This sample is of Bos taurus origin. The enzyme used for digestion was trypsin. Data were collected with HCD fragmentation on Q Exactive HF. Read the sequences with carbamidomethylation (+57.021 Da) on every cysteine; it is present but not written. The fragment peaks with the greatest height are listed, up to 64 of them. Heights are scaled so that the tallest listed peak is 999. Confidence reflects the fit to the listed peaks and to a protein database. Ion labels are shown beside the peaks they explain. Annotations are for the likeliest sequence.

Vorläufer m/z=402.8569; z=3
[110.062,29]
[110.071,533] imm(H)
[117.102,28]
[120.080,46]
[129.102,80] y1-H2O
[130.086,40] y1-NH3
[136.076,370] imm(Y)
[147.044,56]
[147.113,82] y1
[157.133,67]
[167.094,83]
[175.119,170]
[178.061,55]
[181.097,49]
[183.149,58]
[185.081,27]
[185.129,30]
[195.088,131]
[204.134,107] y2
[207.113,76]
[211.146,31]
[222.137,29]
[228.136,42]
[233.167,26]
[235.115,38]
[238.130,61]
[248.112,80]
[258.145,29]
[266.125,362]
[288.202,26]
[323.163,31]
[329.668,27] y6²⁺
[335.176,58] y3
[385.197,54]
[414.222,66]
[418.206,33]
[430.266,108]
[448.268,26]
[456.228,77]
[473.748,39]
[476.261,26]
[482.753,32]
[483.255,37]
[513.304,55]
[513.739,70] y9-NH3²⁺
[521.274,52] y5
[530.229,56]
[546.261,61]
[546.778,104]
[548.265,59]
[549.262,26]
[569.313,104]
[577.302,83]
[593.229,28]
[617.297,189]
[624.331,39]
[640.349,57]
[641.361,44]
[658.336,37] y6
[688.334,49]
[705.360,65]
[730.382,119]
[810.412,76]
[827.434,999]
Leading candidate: YQEQHSVMGK (prob. 98%)
Mods: none
Monoisotopic mass: 1205.5499 Da
Intensity explained: 25%
Taxon: Bos taurus
Observed mass: 1205.549 Da
Order taken from the database: Y1-Q4, S6-V7
Probable co-eluting peptide: IAGHPLAQNER, 3+, precursor 402.55. Ions: y1 at 175.119, b2 at 185.129, y3 at 418.206, b5 at 476.261, y4 at 546.261, y5 at 617.297, y6 at 730.382, y7 at 827.434